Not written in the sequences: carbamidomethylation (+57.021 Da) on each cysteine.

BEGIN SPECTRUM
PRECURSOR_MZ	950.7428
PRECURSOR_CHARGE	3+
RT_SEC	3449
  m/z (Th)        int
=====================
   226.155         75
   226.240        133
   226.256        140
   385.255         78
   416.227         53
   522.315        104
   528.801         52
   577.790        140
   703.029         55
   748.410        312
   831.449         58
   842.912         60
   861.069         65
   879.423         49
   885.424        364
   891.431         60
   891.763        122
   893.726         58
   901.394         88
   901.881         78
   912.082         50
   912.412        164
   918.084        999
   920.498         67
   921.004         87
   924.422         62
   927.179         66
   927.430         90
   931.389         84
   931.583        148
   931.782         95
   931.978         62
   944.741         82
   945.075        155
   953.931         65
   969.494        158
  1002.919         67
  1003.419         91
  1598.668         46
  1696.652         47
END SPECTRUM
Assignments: 226.155 PK internal; 385.255 y3; 416.227 y7-H3PO4 2+; 522.315 y4; 528.801 y9-H3PO4 2+; 577.790 y9 2+; 748.410 y6; 831.449 y7-H3PO4; 842.912 y14 2+; 918.084 prec-H3PO4 3+; 920.498 y16-H3PO4 2+; 921.004 y16-H3PO4 2+ M+1; 944.741 prec-H2O 3+; 945.075 prec-NH3 3+; 969.494 y16 2+; 1002.919 b18-H3PO4 2+; 1003.419 b18-H3PO4 2+ M+1; 1598.668 b15-H3PO4; 1696.652 b15
Suggested sequence: GDEDDDVS(+79.97)PRPFGTQPKT(+79.97)PEHPLR [very likely, 90%]
Modifications: phosphorylation on S8 and phosphorylation on T18
Chemical formula: C115H178N34O47P2
Calculated monoisotopic mass: 2849.2059 Da
Precursor mass error: +0.2 ppm
Measured neutral mass: 2849.207 Da

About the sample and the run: The analysed material came from Arabidopsis thaliana. Conditions of this sample: strain: Col-0; genotype: wild type; material: root; treatment: abscisic acid (ABA); dose: 50 µM; time: 0 min; extract: phosphopeptide enrichment (HAMMOC). The proteins had been digested by trypsin. Instrument: Q Exactive (fragmentation by HCD).